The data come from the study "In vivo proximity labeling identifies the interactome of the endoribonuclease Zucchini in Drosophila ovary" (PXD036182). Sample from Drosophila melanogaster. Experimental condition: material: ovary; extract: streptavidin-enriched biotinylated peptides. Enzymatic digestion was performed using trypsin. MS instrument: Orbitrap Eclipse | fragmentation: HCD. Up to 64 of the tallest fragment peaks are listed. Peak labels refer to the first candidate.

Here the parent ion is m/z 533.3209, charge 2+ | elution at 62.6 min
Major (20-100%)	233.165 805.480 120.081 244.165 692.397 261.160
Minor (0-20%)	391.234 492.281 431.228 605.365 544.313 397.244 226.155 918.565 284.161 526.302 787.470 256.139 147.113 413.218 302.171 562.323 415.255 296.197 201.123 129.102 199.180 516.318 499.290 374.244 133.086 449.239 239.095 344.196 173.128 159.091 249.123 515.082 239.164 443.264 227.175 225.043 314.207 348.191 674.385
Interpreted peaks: 120.08 is immonium F, 129.10 is y1-H2O, 147.11 is y1, 173.13 is int. LS-CO, 199.18 is int. IL-CO, 201.12 is int. LS, 226.16 is y2-H2O, 227.18 is int. IL, 233.17 is a2, 244.17 is y2, 249.12 is int. TF, 261.16 is b2, 284.16 is int. SLT-H2O, 296.20 is int. ILS-H2O, 302.17 is int. SLT, 314.21 is int. ILS, 374.24 is b3, 391.23 is y3, 415.26 is int. LSLT, 443.26 is b4-H2O, 449.24 is int. SLTF, 492.28 is y4, 605.37 is y5, 674.39 is y6-H2O, 692.40 is y6, 787.47 is y7-H2O, 805.48 is y7, 918.57 is y8
Candidates: {"FILSLTFPK": "very high"}
Mods: none; Chemical formula: C54H84N10O12; Calculated monoisotopic mass: 1064.6270 Da; Cleavages seen: 8 of 8; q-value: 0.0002; Precursor neutral mass: 1064.627 Da